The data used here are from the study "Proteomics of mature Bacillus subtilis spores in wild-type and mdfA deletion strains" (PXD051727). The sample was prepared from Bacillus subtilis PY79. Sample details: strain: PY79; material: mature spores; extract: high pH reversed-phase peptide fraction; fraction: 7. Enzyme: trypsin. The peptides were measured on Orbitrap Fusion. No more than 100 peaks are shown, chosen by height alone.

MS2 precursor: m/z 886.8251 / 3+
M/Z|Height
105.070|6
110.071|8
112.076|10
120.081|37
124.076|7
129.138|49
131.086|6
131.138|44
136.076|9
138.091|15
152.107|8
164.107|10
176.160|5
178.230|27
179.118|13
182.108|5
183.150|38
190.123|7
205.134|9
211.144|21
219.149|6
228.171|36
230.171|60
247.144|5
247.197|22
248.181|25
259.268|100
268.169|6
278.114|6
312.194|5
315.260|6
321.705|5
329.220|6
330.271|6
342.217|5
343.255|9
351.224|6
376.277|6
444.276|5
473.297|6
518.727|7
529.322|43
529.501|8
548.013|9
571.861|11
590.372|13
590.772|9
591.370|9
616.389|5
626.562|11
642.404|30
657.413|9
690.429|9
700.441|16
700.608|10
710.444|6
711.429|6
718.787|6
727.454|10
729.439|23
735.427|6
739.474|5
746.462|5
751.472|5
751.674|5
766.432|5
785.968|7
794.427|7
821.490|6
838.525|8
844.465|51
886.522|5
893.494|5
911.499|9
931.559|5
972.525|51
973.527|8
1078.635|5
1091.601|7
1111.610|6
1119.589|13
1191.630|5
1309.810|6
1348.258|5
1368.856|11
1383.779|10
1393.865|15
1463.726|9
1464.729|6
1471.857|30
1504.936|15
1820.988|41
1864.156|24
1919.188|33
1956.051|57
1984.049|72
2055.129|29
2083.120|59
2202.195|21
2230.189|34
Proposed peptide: [TMT6plex]-LGELSDQFASADK[TMT6plex]YVFVTPL, high
Modifications: a TMT 6/10/11-plex tag on the N-terminus and a TMT 6/10/11-plex tag on K13 | Formula: C118[13C]8H194N24[15N]2O36 | Calculated mass: 2657.4358 Da | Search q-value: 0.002 | Protein match: FMN-dependent NADH:quinone oxidoreductase 2 (azoR2, O32224) | Protein's organism: Bacillus subtilis | Termini: one end was not made by the enzyme | Order taken from the database: G2-E3, A9-D12, V17-L20
Marked peaks: b14 = 1984.05, tag ion = 230.17, b15 = 2083.12, a14 = 1956.05, b6 = 844.47, b7 = 972.53, reporter = 129.14, reporter = 131.14, b3 = 529.32, b13 = 1820.99, immonium F = 120.08, b16 = 2230.19, b4 = 642.40, a15 = 2055.13, b5 = 729.44, a16 = 2202.20, y2-H2O = 211.14, b8 = 1119.59, b12 = 1463.73, b1 = 343.26, immonium Y = 136.08, b7 isotope = 973.53, a8 = 1091.60, a1 = 315.26, b12 isotope = 1464.73, b5-H2O = 711.43, internal DK[TMT6plex]YV = 735.43, y3-H2O = 312.19